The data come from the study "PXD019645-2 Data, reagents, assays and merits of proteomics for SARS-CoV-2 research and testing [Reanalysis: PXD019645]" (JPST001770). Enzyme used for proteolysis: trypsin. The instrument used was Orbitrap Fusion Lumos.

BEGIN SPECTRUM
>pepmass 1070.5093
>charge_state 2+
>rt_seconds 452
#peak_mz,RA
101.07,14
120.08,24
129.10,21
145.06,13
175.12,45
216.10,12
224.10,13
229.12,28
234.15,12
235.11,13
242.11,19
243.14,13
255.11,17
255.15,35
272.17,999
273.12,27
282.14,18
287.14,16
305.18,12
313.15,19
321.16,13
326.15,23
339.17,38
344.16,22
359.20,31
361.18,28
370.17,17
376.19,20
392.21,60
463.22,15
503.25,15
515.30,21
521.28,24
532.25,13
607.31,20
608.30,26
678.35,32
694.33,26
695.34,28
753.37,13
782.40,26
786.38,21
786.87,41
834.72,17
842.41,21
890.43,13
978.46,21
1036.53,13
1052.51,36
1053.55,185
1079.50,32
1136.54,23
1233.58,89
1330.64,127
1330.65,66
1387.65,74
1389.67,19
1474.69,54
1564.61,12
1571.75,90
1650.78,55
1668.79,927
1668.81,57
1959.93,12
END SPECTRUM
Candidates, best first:
1. AGASGQPPSGPPGTGNEYGVSPR | near certain
Modified residues: none
Molecular formula: C90H138N28O33
Calculated mass: 2138.9981 Da
Mass error: +2.8 ppm
Intensity explained: 77%
Precursor neutral mass: 2139.004 Da
Stretches of unproven order: A1-S4, G15-E17, G19-V20
Assignments:
175.12 → y(1)
272.17 → y(2)
359.20 → y(3)
515.30 → y(5)
678.35 → y(6)
978.46 → y(9)
1079.50 → y(10)
1136.54 → y(11)
1233.58 → y(12)
1330.64 → y(13)
1387.65 → y(14)
694.33 → y(14)²⁺
1474.69 → y(15)
1571.75 → y(16)
786.38 → y(16)²⁺
1668.79 → y(17)
287.14 → b(4)
344.16 → b(5)
753.37 → b(9)
255.15 → y(2)-NH3
1650.78 → y(17)-H2O
890.43 → y(18)-NH3²⁺
326.15 → b(5)-H2O
101.07 → a(2)
145.06 → internal SG
216.10 → internal GAS
224.10 → internal PSG-H2O
242.11 → internal PSG
255.11 → internal SGQ-H2O
273.12 → internal SGQ
282.14 → internal PPS
313.15 → internal PGTG
339.17 → internal PPSG
370.17 → internal SGQP